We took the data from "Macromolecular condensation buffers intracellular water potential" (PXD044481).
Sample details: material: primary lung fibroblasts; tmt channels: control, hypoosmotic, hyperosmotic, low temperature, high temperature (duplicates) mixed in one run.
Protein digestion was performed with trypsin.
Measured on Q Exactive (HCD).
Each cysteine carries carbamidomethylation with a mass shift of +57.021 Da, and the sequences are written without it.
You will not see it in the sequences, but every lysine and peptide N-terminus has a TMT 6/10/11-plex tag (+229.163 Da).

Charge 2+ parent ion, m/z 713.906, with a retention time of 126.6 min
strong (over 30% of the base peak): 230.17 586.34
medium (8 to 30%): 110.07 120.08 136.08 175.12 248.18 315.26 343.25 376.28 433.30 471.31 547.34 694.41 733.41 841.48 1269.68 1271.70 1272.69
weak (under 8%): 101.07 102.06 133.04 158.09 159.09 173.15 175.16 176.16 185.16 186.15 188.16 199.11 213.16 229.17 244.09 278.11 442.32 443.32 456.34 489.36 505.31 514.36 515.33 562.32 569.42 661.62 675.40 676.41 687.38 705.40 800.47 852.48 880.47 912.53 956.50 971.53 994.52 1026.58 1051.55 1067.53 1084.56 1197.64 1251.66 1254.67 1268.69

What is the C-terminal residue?
Lysine (K).

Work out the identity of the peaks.
y1 +K = 376.28 | y2 +G = 433.30 | y3 +N = 547.34 | y4 +F = 694.41 | y5 +F = 841.48 | y6 +D = 956.50 | y7 +Q = 1084.56 | b1 +L = 343.25 | b2 +Q = 471.31 | b3 +D = 586.34 | b4 +F = 733.41 | b5 +F = 880.47 | b6 +N = 994.52 | b7 +G = 1051.55 | y7-NH3 = 1067.53 | a1 = 315.26 | a2 = 443.32 | a5 = 852.48 | internal QD = 244.09 | imm(Q) = 101.07 | imm(F) = 120.08 | cleaved tag = 230.17

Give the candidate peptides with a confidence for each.
LQDFFNGK 99%

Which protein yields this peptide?
Heat shock cognate 71 kDa protein (Hspa8, P63017), residues 350 to 357 (not unique: other genes encoding it, 2).

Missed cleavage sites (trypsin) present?
None present.